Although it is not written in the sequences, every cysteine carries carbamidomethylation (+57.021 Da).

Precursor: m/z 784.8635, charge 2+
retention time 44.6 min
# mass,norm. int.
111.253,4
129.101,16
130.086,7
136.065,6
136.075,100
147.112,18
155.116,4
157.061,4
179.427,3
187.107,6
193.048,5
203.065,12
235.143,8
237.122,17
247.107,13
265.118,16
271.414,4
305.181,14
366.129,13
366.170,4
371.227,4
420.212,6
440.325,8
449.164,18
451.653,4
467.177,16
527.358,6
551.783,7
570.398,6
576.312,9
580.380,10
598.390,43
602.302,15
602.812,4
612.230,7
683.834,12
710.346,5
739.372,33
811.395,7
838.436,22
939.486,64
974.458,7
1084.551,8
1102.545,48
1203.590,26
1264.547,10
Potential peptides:
- SDYTYTVYRDGTK - 0.99
Mods: none | Elemental formula: C69H101N17O25 | Theoretical neutral mass: 1567.7155 Da | Intensity explained: 78% | Bonds covered: 10 of 12 | Precursor neutral mass: 1567.712 Da
Assignments: 129.101 = y1-H2O+ | 130.086 = y1-NH3+ | 136.075 = Y immonium | 147.112 = y1+ | 203.065 = b2+ | 237.122 = internal YT-CO | 247.107 = internal YT-H2O | 265.118 = internal YT | 305.181 = y3+ | 366.129 = b3+ | 420.212 = y4+ | 449.164 = b4-H2O+ | 467.177 = b4+ | 551.783 = y9++ | 576.312 = y5+ | 602.302 = y10++ | 612.230 = b5-H2O+ | 683.834 = y11++ | 739.372 = y6+ | 838.436 = y7+ | 939.486 = y8+ | 1084.551 = y9-H2O+ | 1102.545 = y9+ | 1203.590 = y10+ | 1264.547 = b10+

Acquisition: Protease: trypsin. The peptide ions were fragmented by HCD; the mass spectrometer was Q Exactive Plus.